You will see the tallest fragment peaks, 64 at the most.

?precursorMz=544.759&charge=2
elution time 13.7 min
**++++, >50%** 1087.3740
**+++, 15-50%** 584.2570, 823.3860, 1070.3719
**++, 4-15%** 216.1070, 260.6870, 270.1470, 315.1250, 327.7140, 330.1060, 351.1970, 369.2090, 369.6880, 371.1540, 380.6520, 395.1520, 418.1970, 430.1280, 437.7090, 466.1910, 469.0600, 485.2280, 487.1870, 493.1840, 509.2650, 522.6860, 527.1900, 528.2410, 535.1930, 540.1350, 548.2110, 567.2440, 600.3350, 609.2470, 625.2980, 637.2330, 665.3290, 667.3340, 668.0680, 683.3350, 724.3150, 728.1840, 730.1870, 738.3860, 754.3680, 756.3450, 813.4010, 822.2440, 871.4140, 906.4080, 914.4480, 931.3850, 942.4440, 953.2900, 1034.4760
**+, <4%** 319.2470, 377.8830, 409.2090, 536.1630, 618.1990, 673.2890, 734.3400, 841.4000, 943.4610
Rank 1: QADPATVASTQ
Estimated probability: 0.99
Modifications: none | Elemental formula: C44H73N13O19 | Monoisotopic mass: 1087.5146 Da | Matched intensity: 22% | Cleavages seen: 6 of 10 | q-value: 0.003 | Precursor neutral mass: 1087.503 Da
Matched peaks: 315.1250 is b3+, 395.1520 is b4-NH3+, 466.1910 is b5-NH3+, 567.2440 is b6-NH3+, 584.2570 is b6+, 665.3290 is b7-H2O+, 683.3350 is b7+, 754.3680 is b8+, 813.4010 is a9+, 823.3860 is b9-H2O+, 841.4000 is b9+, 871.4140 is y9-H2O+, 914.4480 is a10+, 942.4440 is b10+

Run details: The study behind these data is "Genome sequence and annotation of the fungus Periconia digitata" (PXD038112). Material from Periconia digitata was analysed. Experimental condition: strain: Y3 (CNCM I-4278); material: mycelium. Protein cleavage by trypsin. Instrument for these spectra: timsTOF Pro.